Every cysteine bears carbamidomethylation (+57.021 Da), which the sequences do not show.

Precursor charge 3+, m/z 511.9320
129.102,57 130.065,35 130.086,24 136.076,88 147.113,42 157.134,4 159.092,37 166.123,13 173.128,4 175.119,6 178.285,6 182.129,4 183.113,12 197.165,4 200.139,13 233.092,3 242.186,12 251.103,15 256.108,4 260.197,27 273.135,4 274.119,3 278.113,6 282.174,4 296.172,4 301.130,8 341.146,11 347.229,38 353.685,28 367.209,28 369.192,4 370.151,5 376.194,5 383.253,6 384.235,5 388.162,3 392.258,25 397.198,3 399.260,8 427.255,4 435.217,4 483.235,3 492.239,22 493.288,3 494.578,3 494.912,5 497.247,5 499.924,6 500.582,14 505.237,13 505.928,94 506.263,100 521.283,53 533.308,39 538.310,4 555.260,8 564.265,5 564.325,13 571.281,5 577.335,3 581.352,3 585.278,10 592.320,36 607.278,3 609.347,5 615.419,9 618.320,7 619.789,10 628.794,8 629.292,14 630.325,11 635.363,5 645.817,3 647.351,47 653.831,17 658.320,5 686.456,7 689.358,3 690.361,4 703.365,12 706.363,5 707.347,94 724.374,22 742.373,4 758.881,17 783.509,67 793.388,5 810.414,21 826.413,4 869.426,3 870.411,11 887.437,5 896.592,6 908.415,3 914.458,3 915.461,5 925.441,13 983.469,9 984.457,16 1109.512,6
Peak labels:
147.113 y1+ +K
260.197 y2+ +L
347.229 y3+ +S
533.308 y4+ +W
647.351 y5+ +N
810.414 y6+ +Y
925.441 y7+ +D
653.831 y11++
703.365 y12++ +V
384.235 b3+ +QVR
538.310 b5+ +PG
609.347 b6+ +A
724.374 b7+ +D
887.437 b8+ +Y
129.102 y1-H2O+
130.086 y1-NH3+
242.186 y2-H2O+
630.325 y5-NH3+
793.388 y6-NH3+
397.198 y6-NH3++
908.415 y7-NH3+
367.209 b3-NH3+
521.283 b5-NH3+
592.320 b6-NH3+
296.172 b6-H2O++
706.363 b7-H2O+
707.347 b7-NH3+
353.685 b7-H2O++
869.426 b8-H2O+
870.411 b8-NH3+
435.217 b8-H2O++
983.469 b9-H2O+
984.457 b9-NH3+
492.239 b9-H2O++
585.278 b10-H2O++
628.794 b11-H2O++
629.292 b11-NH3++
200.139 a2+
581.352 a6+
505.928 prec-H2O+++
256.108 int WS-H2O
273.135 int NW-CO
274.119 int WS
278.113 int YN
301.130 int NW
341.146 int PGAD
370.151 int NWS-H2O
388.162 int NWS
136.076 imm. Y
159.092 imm. W
506.263 prec-H2O+++ iso1
Leading candidate: QVRPGADYNWSLK, probability 99%
Modifications: none
Molecular formula: C69H104N20O20
Error: +0.4 ppm
Bonds covered: 11 of 12
From protein: Lipoyl synthase (lipA, P60718)
Protein's organism: Escherichia coli
Measured neutral mass: 1532.774 Da
Residues whose order the peaks leave open: P4-G5

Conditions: Organism: Escherichia coli. Anti-FLAG pulldown with TEV elution; sulfo-SDA crosslinking (50-1000 µM) with UV stimulation at 365 nm; LysC/trypsin digestion; Superdex peptide SEC fractionation; nanoLC on 50 cm EASY-Spray C18; Orbitrap Fusion Lumos DDA with HCD; xiSEARCH. Recorded for this sample: run type: fraction series; strain: K12; material: affinity pull-down eluate from cell lysate; genotype: SPA-tagged rpoB; treatment: anti-FLAG pull-down, bait RpoB; extract: sulfo-SDA crosslinked tryptic peptides, peptide size exclusion fraction; fraction: SEC fraction 11. Protein digestion was performed with trypsin. MS/MS acquired on Orbitrap Fusion Lumos.